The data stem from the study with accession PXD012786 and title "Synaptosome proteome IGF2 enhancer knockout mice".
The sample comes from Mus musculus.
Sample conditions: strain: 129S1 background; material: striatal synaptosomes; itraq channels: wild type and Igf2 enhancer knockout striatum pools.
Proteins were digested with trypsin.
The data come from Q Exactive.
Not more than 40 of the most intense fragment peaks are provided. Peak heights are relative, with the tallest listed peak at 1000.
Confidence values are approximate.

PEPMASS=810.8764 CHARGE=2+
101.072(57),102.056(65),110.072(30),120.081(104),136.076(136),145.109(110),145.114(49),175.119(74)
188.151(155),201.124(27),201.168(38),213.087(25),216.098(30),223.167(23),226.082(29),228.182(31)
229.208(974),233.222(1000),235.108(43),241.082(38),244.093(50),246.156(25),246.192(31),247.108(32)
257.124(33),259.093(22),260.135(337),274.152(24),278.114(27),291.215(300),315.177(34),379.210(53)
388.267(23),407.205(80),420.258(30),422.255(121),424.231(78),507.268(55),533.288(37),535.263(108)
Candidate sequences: {"[iTRAQ4plex]-DFQYNEEEMK[iTRAQ4plex]": "99%"}
Mods: an iTRAQ 4-plex tag on the N-terminus and an iTRAQ 4-plex tag on K10 | Calculated mass: 1619.7381 Da | Share of listed intensity explained: 34% | Bonds covered: 5 of 9 | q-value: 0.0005
Marked peaks:
291.215	y1
422.255	y2
260.135	b1
407.205	b2
535.263	b3
533.288	y3-H2O
379.210	a2
507.268	a3
101.072	imm. Q
102.056	imm. E
120.081	imm. F
136.076	imm. Y
145.109	cleaved tag